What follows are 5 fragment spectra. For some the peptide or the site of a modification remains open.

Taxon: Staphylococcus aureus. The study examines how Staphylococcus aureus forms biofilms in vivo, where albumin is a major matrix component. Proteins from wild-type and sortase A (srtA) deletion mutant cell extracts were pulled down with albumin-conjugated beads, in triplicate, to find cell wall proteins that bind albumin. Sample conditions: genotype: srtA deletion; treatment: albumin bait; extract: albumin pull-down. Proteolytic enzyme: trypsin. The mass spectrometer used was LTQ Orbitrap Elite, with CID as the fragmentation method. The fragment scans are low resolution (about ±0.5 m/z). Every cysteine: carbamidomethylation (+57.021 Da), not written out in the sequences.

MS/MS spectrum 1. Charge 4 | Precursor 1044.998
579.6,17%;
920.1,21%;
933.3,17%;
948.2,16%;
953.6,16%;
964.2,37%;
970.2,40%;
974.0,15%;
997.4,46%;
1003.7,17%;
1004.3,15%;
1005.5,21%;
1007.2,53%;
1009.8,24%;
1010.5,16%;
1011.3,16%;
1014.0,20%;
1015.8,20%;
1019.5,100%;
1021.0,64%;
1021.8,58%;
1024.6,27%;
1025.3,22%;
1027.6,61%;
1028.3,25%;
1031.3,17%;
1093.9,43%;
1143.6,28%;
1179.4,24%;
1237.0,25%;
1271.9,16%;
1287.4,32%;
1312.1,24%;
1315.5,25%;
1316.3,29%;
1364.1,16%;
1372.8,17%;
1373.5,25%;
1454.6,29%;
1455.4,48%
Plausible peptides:
1) ATRAEASDVANAIYDGTDAVM[+15.9949]LSGETAAGLYPEEAVKTM[+15.9949]R (60%)
Peak annotations:
| m/z | ion |
|---|---|
| 920.1 | y17(2+) |
| 1093.9 | y20(2+) |
| 1315.5 | y25(2+) |
| 1372.8 | y26(2+) |
| 1454.6 | y27(2+) |
| 970.2 | y27(3+) |
| 1031.3 | y29(3+) |
| 579.6 | b12(2+) |

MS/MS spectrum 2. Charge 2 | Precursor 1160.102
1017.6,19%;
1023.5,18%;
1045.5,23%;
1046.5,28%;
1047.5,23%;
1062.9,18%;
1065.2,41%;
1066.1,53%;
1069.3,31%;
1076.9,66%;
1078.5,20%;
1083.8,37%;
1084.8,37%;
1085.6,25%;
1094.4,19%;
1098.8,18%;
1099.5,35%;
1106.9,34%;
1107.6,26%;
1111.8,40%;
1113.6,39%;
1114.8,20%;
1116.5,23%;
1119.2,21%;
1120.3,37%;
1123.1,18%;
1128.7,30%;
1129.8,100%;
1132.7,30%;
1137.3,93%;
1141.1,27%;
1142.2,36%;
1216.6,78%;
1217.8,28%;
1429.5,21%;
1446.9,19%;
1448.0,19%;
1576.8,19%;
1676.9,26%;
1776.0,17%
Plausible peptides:
1) TVELTVTETEPGIKGDTATGATK (90%)
Peak annotations:
| m/z | ion |
|---|---|
| 1216.6 | y13 |
| 1446.9 | y15 |
| 1676.9 | y17 |
| 1776.0 | y18 |
| 1045.5 | y11-NH3 |
| 1085.6 | b10-H2O |
| 1217.8 | y13+i |
| 1448.0 | y15+i |

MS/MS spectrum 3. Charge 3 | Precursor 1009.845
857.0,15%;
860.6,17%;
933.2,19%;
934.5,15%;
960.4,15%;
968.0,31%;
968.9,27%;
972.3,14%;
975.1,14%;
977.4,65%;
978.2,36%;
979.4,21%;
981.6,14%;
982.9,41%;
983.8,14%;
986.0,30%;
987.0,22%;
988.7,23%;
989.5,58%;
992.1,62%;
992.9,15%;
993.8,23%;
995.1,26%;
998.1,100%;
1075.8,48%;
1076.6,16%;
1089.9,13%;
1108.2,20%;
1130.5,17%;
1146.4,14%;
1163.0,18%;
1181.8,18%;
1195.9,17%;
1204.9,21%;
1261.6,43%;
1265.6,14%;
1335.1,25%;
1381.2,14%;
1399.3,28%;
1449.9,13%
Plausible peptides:
1) ALAAGGHAVM[+15.9949]LGSLLAGTEESPGATEIFQGR (90%)
Peak annotations:
| m/z | ion |
|---|---|
| 1075.8 | y10 |
| 1449.9 | b16 |
| 977.4 | b21(2+) |
| 1089.9 | b24(2+) |
| 1204.9 | b26(2+) |
| 1261.6 | b27(2+) |
| 1335.1 | b28(2+) |
| 1195.9 | b26-H2O(2+) |
| 1076.6 | y10+i |

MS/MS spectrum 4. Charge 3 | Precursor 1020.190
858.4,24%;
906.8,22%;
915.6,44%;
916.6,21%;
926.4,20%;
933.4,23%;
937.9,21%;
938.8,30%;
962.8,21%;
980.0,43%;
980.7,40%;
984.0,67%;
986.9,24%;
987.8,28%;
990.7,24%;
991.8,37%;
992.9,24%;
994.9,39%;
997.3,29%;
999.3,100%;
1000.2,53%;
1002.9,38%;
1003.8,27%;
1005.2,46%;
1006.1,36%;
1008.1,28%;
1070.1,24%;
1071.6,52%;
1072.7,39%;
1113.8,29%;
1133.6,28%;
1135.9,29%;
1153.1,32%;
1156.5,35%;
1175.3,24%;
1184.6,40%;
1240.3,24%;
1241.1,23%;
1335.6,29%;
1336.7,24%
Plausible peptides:
1) M[+15.9949]LEFEQGFNHLATLKVIGVGGGGNNAVNR (60%)
Peak annotations:
| m/z | ion |
|---|---|
| 858.4 | y9 |
| 915.6 | y10 |
| 1071.6 | y12 |
| 1184.6 | y13 |
| 1133.6 | y23(2+) |
| 1335.6 | y26(2+) |
| 937.9 | b16(2+) |
| 994.9 | b17(2+) |
| 916.6 | y10+i |

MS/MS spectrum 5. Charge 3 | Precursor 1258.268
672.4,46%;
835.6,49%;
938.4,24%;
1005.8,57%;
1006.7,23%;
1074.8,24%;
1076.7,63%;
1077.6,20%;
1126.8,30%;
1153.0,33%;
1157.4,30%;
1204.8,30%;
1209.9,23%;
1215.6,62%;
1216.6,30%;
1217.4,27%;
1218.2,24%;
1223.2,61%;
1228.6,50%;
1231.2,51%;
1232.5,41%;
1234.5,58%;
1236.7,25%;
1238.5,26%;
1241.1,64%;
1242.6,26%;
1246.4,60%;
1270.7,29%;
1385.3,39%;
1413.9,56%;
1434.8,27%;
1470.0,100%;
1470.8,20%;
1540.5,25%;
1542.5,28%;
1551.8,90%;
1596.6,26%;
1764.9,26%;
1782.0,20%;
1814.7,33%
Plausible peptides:
1) ATRAEASDVANAIYDGTDAVM[+15.9949]LSGETAAGLYPEEAVK (90%)
Peak annotations:
| m/z | ion |
|---|---|
| 672.4 | y6 |
| 835.6 | y7 |
| 1005.8 | y9 |
| 1076.7 | y10 |
| 1434.8 | y14 |
| 1782.0 | y17 |
| 1270.7 | b13 |
| 1126.8 | b22(2+) |
| 1470.0 | b30(2+) |
| 1542.5 | b31-H2O(2+) |
| 938.4 | b19-H2O(2+) or b19-NH3(2+) |
| 1006.7 | y9+i |
| 1077.6 | y10+i |